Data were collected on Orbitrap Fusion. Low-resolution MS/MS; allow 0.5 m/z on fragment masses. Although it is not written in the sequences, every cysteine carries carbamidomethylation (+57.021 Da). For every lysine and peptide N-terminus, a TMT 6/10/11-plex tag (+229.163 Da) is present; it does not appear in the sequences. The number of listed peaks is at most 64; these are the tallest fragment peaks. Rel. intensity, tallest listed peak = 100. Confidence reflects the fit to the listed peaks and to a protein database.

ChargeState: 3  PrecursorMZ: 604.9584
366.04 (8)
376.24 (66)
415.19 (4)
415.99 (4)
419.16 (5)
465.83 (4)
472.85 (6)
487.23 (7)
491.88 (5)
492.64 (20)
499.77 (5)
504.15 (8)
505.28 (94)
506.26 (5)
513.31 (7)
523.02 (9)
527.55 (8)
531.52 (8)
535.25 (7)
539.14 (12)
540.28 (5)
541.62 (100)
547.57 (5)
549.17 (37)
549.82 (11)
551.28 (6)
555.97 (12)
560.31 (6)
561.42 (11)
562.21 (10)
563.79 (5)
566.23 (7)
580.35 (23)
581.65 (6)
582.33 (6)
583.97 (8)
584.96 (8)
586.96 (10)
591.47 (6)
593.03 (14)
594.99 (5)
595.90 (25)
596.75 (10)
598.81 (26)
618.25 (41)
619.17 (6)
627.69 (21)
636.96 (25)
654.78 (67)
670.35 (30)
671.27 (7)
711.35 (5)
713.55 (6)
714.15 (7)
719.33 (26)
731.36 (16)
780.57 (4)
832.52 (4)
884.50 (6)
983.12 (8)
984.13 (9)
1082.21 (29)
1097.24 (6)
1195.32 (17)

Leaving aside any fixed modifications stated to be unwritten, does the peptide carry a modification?
Yes. To be listed: phosphorylation on S2 and phosphorylation on S6.

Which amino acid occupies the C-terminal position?
K (lysine).

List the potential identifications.
QS[Phospho]ELFS[Phospho]NLEK
Probability: 98%

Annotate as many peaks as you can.
mz,ion
376.24,y1
487.23,y2-H2O
492.64,b6-H3PO4^2
505.28,y2
506.26,y2 isotope
531.52,y7-H3PO4^2
541.62,b6^2
549.17,b7-H3PO4^2
580.35,y7^2
595.90,y8-H3PO4^2
618.25,y3
619.17,y3 isotope
654.78,b8^2
670.35,b9-H3PO4^2
719.33,b9^2 or y9-H2O^2
1195.32,b7

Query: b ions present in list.
b6, b7 and b8.

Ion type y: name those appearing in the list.
y1, y2, y3 and y7.

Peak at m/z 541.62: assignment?
m/z 541.62 is due to b6^2, that is, the first 6 residues (QSELFS), charge 2+.